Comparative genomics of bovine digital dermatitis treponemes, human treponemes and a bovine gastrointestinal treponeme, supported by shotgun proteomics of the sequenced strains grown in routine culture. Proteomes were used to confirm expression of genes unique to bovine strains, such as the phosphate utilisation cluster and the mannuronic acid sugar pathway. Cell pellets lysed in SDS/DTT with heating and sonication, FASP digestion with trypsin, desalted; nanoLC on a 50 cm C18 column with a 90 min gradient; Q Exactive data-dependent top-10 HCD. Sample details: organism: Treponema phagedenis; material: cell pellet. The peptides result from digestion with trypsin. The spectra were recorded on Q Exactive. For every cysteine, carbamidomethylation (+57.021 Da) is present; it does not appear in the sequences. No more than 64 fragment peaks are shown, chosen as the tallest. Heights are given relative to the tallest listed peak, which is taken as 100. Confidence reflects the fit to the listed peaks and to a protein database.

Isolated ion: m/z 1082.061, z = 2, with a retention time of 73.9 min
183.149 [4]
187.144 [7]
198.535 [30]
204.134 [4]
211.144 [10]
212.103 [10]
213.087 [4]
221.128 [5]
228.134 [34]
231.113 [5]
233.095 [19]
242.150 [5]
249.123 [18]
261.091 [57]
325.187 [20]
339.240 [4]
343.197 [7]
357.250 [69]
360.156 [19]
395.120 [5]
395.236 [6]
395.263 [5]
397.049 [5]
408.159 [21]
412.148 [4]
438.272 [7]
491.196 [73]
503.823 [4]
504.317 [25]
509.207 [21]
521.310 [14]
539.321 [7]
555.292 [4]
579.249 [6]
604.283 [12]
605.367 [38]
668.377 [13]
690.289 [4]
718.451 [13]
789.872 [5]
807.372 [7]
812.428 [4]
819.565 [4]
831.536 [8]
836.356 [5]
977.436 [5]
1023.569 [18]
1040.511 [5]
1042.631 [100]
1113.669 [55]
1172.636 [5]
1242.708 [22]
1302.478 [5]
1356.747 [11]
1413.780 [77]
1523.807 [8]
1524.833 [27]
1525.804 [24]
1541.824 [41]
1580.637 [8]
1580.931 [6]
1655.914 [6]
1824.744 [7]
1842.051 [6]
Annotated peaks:
- 357.25: y3 +PLK
- 504.32: y4 +F
- 605.37: y5 +T
- 718.45: y6 +I
- 831.54: y7 +L
- 1042.63: y9 +PN
- 1113.67: y10 +A
- 1242.71: y11 +E
- 1356.75: y12 +N
- 1413.78: y13 +G
- 1541.82: y14 +Q
- 261.09: b2 +ME
- 408.16: b3 +F
- 509.21: b4 +T
- 807.37: b7 +IQG
- 339.24: y3-H2O
- 491.20: b4-H2O
- 604.28: b5-H2O
- 233.10: a2
- 183.15: int PL-CO
- 211.14: int PL
- 212.10: int PN
- 221.13: int FT-CO
- 228.13: int NL
- 231.11: int FT-H2O
- 242.15: int IQ
- 249.12: int FT
- 325.19: int PNL
- 343.20: int TIQ
- 438.27: int PNLI
- 539.32: int PNLIT
Candidate sequences: {"MEFTIQGNEAPNLITFPLK": 0.99}
Formula: C99H155N23O29S
Calculated monoisotopic mass: 2162.1082 Da
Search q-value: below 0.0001
Observed mass: 2162.107 Da